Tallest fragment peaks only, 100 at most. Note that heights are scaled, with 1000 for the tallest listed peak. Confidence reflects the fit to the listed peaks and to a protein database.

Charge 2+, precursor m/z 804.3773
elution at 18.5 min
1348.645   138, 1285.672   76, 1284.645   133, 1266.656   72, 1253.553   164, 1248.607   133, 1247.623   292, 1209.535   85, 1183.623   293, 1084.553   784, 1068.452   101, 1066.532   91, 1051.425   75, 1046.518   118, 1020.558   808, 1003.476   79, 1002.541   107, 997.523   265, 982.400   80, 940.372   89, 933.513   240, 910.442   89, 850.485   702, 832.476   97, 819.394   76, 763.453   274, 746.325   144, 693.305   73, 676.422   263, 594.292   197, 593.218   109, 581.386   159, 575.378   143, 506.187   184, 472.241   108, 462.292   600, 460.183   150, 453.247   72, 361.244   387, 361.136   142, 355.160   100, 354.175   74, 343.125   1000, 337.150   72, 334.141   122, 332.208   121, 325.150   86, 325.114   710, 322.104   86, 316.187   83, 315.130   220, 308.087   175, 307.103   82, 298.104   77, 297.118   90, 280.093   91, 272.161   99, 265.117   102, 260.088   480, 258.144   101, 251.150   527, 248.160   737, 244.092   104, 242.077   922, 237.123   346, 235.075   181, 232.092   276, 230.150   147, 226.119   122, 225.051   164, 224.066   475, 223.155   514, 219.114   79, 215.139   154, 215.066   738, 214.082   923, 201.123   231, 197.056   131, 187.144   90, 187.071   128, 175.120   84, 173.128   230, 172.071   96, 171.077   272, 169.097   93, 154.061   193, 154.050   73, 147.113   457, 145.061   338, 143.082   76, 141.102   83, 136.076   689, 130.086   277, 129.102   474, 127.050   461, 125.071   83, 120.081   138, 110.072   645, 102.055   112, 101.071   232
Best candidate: (+57.02)-DSTYSM(+15.99)SSTLTLTK
Chance of being right: 0.65
Next best: D(+57.02)STYSM(+15.99)SSTLTLTK (prob. 0.05); another sequence or form (prob. 0.30)
Peaks accounted for, taking the likeliest candidate: 129.102 is y1-H2O; 130.086 is y1-NH3; 136.076 is Imm-Y; 145.061 is a1; 147.113 is y1; 187.144 is int(TL-CO); 215.139 is int(TL); 230.150 is y2-H2O; 232.092 is a2; 235.075 is int(SM(+15.99)); 237.123 is int(TY-CO); 242.077 is b2-H2O; 248.160 is y2; 260.088 is b2; 265.117 is int(TY); 316.187 is int(TLT); 322.104 is int(SM(+15.99)S); 343.125 is b3-H2O; 361.136 is b3; 361.244 is y3; 462.292 is y4; 506.187 is b4-H2O; 575.378 is y5; 593.218 is b5-H2O; 676.422 is y6; 763.453 is y7; 832.476 is y8-H2O; 850.485 is y8; 997.523 is y9; 1020.558 is y10-CH4SO; 1066.532 is y10-H2O; 1084.553 is y10; 1183.623 is y11-CH4SO; 1247.623 is y11

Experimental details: Protease for the digest: trypsin. These are HCD spectra acquired on Q Exactive HF.